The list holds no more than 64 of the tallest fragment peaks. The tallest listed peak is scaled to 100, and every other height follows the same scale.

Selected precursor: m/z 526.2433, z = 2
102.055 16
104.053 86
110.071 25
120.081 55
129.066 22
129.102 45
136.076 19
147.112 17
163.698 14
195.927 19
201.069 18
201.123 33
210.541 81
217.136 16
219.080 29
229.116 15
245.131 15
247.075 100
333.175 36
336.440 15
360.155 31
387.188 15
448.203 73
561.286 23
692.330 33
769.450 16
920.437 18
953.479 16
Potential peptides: {"MDIMLN[+0.9840]GEK": "high"}
Mods: deamidation on N6
Theoretical neutral mass: 1050.4726 Da
Mass error: -0.5 ppm
Cleavages seen: 7 of 8
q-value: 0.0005
Species: Bacillus subtilis
Fragment matches:
  102.055 imm. E
  104.053 imm. M
  129.102 y1-H2O
  147.112 y1
  201.123 internal-DI-CO
  217.136 internal-IM-CO
  219.080 a2
  229.116 internal-DI
  245.131 internal-IM
  247.075 b2
  333.175 y3
  360.155 b3
  448.203 y4
  561.286 y5
  692.330 y6
  920.437 y8

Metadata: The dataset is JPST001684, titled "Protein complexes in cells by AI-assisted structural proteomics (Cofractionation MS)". Organism(s): Bacillus subtilis subsp. subtilis str. 168. Proteins were cut into peptides with trypsin. Source instrument: Q Exactive.